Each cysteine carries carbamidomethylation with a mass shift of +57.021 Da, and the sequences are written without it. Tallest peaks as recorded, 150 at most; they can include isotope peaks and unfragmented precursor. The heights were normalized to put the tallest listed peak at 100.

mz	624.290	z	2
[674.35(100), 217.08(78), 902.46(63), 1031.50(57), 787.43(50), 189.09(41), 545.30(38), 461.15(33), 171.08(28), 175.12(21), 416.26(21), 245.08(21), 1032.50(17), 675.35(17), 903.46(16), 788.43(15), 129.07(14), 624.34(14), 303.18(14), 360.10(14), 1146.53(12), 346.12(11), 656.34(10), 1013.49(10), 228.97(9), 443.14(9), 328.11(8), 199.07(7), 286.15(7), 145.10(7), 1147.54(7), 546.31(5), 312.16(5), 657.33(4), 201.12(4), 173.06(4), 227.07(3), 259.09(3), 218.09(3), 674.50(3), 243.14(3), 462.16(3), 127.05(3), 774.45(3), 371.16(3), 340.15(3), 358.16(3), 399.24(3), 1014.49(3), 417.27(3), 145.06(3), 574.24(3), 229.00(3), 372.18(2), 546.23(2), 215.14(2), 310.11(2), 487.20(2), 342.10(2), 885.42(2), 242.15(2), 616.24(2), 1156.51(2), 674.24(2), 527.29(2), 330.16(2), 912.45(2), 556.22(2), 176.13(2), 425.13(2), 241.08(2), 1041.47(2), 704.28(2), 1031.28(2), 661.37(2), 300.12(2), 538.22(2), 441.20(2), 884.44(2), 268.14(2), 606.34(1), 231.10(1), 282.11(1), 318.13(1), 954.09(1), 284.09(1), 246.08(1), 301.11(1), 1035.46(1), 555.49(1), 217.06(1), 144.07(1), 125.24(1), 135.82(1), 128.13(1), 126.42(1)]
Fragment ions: y(1) +R at 175.12, y(2) +Q at 303.18, y(3) +I at 416.26, y(4) +E at 545.30, y(5) +E at 674.35, y(6) +I at 787.43, y(7) +D at 902.46, y(8) +E at 1031.50, y(9) +D at 1146.53, b(2) +TD at 217.08, b(3) +E at 346.12, b(4) +D at 461.15, y(2)-NH3 at 286.15, y(3)-NH3 at 399.24, y(4)-H2O at 527.29, y(5)-H2O at 656.34, y(7)-NH3 at 885.42, y(8)-H2O at 1013.49, b(2)-H2O at 199.07, b(3)-H2O at 328.11, b(4)-H2O at 443.14, b(5)-H2O at 556.22, a(2) at 189.09, a(3) at 318.13, internal-IE-CO at 215.14, internal-DE-H2O at 227.07, internal-EE-CO at 231.10, internal-EE-H2O at 241.08, internal-IQ at 242.15, internal-IE at 243.14, internal-DE at 245.08, internal-EE at 259.09, internal-EDI-H2O at 340.15, internal-DED-H2O at 342.10, internal-EDI at 358.16, internal-DED at 360.10, internal-IEE at 372.18, internal-EDIE at 487.20, b(2) 13C at 218.09, internal-DE 13C at 246.08, y(3) 13C at 417.27, b(4) 13C at 462.16, y(4) 13C at 546.31, y(5) 13C at 675.35, y(6) 13C at 788.43, y(7) 13C at 903.46, y(8)-H2O 13C at 1014.49, y(8) 13C at 1032.50, y(9) 13C at 1147.54
Top candidate: TDEDIEEIQR
How sure: 0.99
PTMs: none | Measured neutral mass: 1246.565 Da

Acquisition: The sample: organism: Metallosphaera javensis; material: whole cells; treatment: none (host monoculture). Proteolysis: trypsin. Acquisition: HCD on Orbitrap Exploris 480.